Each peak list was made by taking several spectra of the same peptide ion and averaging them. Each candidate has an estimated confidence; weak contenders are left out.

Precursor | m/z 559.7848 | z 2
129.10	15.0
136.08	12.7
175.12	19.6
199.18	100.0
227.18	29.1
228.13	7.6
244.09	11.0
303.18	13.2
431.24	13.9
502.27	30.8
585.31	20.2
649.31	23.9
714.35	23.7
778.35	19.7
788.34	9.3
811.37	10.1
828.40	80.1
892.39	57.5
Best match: LLNEM(ox)AQQR - 99%
Modifications: oxidation on M5
Calculated monoisotopic mass: 1117.5550 Da
Bond coverage: 7 of 8
Species: Escherichia coli
Ion assignments:
129.10	15.0 none
136.08	12.7 none
175.12	19.6 y1
199.18	100.0 a2
227.18	29.1 b2
228.13	7.6 internal LN
244.09	11.0 internal NE
303.18	13.2 y2
431.24	13.9 y3
502.27	30.8 y4
585.31	20.2 y5-CH4SO
649.31	23.9 y5
714.35	23.7 y6-CH4SO
778.35	19.7 y6
788.34	9.3 none
811.37	10.1 none
828.40	80.1 y7-CH4SO
892.39	57.5 y7

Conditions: Organism of origin: Escherichia coli. Fragmentation was done with HCD.